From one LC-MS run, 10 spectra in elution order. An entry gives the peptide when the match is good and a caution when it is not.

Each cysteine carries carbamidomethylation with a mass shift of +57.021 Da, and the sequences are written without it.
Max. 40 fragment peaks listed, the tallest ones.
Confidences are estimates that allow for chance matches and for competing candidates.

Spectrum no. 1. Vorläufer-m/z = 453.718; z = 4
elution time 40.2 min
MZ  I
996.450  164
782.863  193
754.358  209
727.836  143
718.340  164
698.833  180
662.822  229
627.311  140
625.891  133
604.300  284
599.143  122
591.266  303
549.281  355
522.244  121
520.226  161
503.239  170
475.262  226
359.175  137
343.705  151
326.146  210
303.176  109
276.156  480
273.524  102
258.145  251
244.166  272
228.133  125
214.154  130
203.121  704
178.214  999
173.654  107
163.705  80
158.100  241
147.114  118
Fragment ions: 147.114 = y(1) +K; 276.156 = y(2) +E; 520.226 = y(4) +ED; 591.266 = y(5) +A; 996.450 = y(7) +YK[+114.0429]; 627.311 = y(9) 2+ +EK; 662.822 = y(10) 2+ +A; 359.175 = b(3) +MVQ; 258.145 = y(2)-H2O; 718.340 = y(11)-H2O 2+; 782.863 = y(12)-NH3 2+; 203.121 = a(2); 228.133 = int. VQ
Candidate peptides:
#1 MVQEAEKYK[+114.0429]AEDEK - moderate
#2 MVQEAEK[+114.0429]YKAEDEK - very low

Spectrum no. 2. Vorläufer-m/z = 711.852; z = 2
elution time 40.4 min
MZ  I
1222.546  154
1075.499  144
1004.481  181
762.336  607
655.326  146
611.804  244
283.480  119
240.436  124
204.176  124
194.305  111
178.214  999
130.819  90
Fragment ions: 762.336 = y(8); 1004.481 = y(9) +K[+114.0429]; 1075.499 = y(10) +A; 611.804 = y(11) 2+ +F
Candidate peptides:
#1 TVFAK[+114.0429]GAASEDGR - high

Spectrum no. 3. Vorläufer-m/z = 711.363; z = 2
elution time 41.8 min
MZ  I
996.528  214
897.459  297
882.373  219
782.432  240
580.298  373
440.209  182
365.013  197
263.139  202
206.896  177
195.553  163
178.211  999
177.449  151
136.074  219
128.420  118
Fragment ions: 782.432 = y(5); 897.459 = y(6) +D; 996.528 = y(7) +V; 580.298 = y(8) 2+ +Y; 263.139 = b(2) +VY; 136.074 = imm(Y)
Candidate peptides:
#1 VYYVDHVEK[+114.0429]R - high

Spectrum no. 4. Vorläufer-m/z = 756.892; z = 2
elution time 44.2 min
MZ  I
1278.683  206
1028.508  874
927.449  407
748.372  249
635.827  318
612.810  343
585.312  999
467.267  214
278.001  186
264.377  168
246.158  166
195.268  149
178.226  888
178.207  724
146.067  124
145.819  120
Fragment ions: 246.158 = y(2) +AR; 585.312 = y(5) +PNQ; 927.449 = y(8) +DNL; 1028.508 = y(9) +T; 635.827 = y(10) 2+ +K[+114.0429]; 467.267 = b(3)-H2O; 748.372 = precursor-NH3 2+
Candidate peptides:
#1 ELK[+114.0429]TDNLPNQAR - high

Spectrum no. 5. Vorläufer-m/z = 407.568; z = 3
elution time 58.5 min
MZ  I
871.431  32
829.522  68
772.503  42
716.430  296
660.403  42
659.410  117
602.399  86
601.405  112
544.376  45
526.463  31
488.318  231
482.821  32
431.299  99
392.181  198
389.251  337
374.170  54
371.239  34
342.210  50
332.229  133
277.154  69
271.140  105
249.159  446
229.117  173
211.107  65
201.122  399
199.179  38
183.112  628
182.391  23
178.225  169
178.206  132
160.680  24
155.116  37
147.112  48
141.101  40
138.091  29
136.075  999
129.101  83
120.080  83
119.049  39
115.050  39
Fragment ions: 147.112 = y(1) +K; 389.251 = y(2) +K[+114.0429]; 488.318 = y(3) +V; 601.405 = y(4) +L; 716.430 = y(5) +D; 829.522 = y(6) +L; 229.117 = b(2) +EV; 392.181 = b(3) +Y; 129.101 = y(1)-H2O; 371.239 = y(2)-H2O; 211.107 = b(2)-H2O; 374.170 = b(3)-H2O; 201.122 = a(2); 249.159 = int. YL-CO; 277.154 = int. YL; 136.075 = imm(Y)
Candidate peptides:
#1 EVYLDLVK[+114.0429]K - very high

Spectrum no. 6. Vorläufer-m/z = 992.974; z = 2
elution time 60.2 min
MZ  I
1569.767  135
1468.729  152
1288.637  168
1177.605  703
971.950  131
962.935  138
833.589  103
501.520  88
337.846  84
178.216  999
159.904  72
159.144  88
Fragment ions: 1177.605 = y(8); 1468.729 = y(10) +YQ; 1569.767 = y(11) +T; 1288.637 = y(9)-NH3
Candidate peptides:
#1 ADTQTYQPYNK[+114.0429]DWIK - low

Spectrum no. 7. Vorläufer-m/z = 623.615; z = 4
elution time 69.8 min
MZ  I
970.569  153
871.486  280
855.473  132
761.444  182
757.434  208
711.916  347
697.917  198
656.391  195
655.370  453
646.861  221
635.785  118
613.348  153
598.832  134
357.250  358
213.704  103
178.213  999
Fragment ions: 357.250 = y(3) +PIK; 656.391 = y(6) +EGI; 757.434 = y(7) +T; 871.486 = y(8) +N; 970.569 = y(9) +V; 613.348 = b(5); 855.473 = b(6) +K[+114.0429]; 598.832 = b(10) 2+; 655.370 = b(11) 2+ +I; 711.916 = b(12) 2+ +I; 761.444 = b(13) 2+ +V; 646.861 = b(11)-NH3 2+
Candidate peptides:
#1 RLQSQK[+114.0429]GVQGIIVVNTEGIPIK - high

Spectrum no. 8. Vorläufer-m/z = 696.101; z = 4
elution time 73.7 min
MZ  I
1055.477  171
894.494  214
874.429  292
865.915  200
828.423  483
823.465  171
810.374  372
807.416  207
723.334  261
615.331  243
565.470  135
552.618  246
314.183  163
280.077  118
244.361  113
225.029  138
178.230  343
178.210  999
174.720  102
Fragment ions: 723.334 = y(6); 810.374 = y(7) +S; 1055.477 = y(10) +GST; 615.331 = b(5); 807.416 = b(13) 2+
Candidate peptides:
#1 KNCLVK[+114.0429]NLEAVETLGSTSTICSDK - low

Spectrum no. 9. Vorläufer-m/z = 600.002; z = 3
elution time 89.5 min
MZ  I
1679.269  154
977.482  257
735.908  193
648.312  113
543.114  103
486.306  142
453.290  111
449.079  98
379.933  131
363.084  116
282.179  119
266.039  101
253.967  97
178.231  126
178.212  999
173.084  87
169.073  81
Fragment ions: 648.312 = y(5); 977.482 = y(7) +SK[+114.0429]; 735.908 = y(12) 2+
Candidate peptides:
#1 VDLPLAVLSK[+114.0429]MDINR - low

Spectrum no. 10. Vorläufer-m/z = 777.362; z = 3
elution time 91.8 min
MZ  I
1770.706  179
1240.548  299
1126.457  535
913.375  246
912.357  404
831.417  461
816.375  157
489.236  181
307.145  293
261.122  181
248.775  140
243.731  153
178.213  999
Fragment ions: 307.145 = y(2) +CK; 912.357 = y(7); 1126.457 = y(9) +DV; 831.417 = b(6); 261.122 = int. PY; 489.236 = int. PYLD
Candidate peptides:
#1 CFK[+114.0429]PALPYLDVDMMDICK - low

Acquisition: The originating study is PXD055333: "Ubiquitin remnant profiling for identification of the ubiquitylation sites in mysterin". Source species: Homo sapiens. Experimental condition: strain: HEK293T; material: cells; extract: K-ε-GG ubiquitin remnant peptide enrichment. The digesting enzyme was trypsin. Instrument used: Orbitrap Fusion Lumos. Fragmentation used: HCD.